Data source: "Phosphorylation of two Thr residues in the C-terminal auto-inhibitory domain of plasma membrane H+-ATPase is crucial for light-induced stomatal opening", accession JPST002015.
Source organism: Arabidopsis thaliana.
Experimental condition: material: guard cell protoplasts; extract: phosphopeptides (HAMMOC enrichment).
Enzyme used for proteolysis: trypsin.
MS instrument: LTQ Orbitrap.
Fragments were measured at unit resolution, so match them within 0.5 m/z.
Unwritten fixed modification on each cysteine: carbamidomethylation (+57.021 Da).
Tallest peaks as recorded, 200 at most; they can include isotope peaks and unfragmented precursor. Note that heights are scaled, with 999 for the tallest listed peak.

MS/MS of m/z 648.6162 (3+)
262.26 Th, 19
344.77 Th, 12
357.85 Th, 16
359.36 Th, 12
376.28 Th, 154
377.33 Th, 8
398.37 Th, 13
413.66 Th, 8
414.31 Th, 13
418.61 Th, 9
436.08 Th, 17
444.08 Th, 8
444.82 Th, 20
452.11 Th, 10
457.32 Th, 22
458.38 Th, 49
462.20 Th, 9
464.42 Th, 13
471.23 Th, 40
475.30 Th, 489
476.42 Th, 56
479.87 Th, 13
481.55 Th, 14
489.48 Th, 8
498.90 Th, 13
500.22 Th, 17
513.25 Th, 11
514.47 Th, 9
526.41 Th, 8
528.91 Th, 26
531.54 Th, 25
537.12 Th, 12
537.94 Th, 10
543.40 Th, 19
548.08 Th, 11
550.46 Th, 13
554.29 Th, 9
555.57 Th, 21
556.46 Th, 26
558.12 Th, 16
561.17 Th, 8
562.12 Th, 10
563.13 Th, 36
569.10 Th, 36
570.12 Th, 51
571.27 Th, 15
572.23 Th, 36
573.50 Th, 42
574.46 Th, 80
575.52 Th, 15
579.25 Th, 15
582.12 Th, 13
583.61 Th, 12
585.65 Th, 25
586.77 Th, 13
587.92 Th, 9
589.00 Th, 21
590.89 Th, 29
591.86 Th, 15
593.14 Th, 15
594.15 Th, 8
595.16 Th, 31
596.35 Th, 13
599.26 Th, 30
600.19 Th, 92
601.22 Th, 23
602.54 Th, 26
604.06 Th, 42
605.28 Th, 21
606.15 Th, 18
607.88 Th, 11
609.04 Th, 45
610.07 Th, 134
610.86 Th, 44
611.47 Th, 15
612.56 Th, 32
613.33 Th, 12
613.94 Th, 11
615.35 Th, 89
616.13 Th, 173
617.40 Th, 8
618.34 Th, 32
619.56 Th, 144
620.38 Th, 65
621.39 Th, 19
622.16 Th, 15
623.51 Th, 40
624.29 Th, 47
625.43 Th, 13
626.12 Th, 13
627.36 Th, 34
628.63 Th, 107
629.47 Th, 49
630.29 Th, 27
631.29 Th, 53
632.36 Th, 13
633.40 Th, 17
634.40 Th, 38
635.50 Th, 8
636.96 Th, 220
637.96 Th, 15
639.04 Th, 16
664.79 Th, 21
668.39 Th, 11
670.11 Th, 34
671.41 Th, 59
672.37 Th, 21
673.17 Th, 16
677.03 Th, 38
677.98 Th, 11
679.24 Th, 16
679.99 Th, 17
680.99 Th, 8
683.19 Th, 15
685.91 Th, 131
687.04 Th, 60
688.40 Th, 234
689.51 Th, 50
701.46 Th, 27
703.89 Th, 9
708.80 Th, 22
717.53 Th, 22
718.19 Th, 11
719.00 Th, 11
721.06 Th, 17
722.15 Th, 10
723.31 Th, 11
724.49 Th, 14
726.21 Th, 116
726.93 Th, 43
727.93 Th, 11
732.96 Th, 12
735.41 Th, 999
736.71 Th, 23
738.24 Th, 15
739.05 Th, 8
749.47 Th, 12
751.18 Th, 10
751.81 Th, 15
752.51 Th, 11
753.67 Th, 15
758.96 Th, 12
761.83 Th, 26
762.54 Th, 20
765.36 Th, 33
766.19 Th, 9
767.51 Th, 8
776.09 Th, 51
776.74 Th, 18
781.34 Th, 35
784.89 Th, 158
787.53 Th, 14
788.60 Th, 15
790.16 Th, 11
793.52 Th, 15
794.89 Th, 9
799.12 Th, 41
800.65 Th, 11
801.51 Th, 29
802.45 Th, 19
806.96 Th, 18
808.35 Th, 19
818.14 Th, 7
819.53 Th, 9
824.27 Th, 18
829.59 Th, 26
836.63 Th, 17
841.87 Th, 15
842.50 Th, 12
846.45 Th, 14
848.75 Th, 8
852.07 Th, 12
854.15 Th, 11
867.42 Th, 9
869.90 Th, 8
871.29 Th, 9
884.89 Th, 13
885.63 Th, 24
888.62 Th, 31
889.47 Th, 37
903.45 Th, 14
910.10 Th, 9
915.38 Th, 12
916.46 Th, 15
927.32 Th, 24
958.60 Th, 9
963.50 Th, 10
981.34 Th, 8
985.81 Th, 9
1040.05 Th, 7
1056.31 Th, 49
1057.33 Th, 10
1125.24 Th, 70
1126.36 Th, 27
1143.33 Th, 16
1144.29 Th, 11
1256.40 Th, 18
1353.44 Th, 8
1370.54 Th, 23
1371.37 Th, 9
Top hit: GTNS[Phospho]ETEQESLNVVNSR
P(correct): 0.55
Other candidates: GT[Phospho]NSETEQESLNVVNSR, probability 0.40; GTNSET[Phospho]EQESLNVVNSR, probability 0.05
Too few site-determining ions to place the modification firmly.
Neutral mass: 1942.827 Da
Explained peaks for the leading candidate:
mz,ion
376.28,y3
377.33,y3 isotope
444.82,y8(2+)
457.32,y4-18
471.23,b5-98
475.30,y4
476.42,y4 isotope
569.10,b5
573.50,y10(2+)
574.46,y5
575.52,y5 isotope
616.13,precursor-98(3+)
628.63,b11(2+)
636.96,b12-98(2+)
670.11,b6
671.41,y6-17
672.37,y6-17 isotope
685.91,b12(2+)
688.40,y6
689.51,y6 isotope
726.21,b13-18(2+)
735.41,b13(2+)
781.34,b7-18
784.89,b14(2+)
801.51,y7
802.45,y7 isotope
888.62,y8
927.32,b8
1056.31,b9
1057.33,b9 isotope
1370.54,b12
1371.37,b12 isotope